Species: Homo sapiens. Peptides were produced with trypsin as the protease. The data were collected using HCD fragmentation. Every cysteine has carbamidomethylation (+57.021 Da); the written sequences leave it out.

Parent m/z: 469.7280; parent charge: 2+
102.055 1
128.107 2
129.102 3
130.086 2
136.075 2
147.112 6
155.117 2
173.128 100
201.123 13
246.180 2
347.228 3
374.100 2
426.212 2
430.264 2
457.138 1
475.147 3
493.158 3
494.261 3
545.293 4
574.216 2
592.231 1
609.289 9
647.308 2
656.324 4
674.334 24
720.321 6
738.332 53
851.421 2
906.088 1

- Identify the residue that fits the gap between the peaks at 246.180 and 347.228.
  That is a gap of 101.048, so it matches threonine (T) (residue mass 101.048).

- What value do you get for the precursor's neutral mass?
  937.441 Da, the result of (m/z minus 1.00728) times 2.

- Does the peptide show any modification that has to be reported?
  Yes, it is modified: oxidation on M5.

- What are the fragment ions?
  {"147.112": "y1", "246.180": "y2", "347.228": "y3", "494.261": "y4", "609.289": "y5", "738.332": "y6", "851.421": "y7", "426.212": "y7^2", "201.123": "b2", "592.231": "b5", "129.102": "y1-H2O", "130.086": "y1-NH3", "430.264": "y4-CH4SO", "545.293": "y5-CH4SO", "674.334": "y6-CH4SO", "720.321": "y6-H2O", "574.216": "b5-H2O", "173.128": "a2", "493.158": "int(EDM[Oxidation]T)", "102.055": "imm E"}

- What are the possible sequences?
  SIEDM[Oxidation]TVK
Chance of being right: 99%

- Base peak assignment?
  The peak at m/z 173.128 belongs to a2, i.e. the first 2 residues (SI), charge 1+, minus CO.

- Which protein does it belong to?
  CAP-Gly domain-containing linker protein 1 (CLIP1, P30622), residues 978 to 985.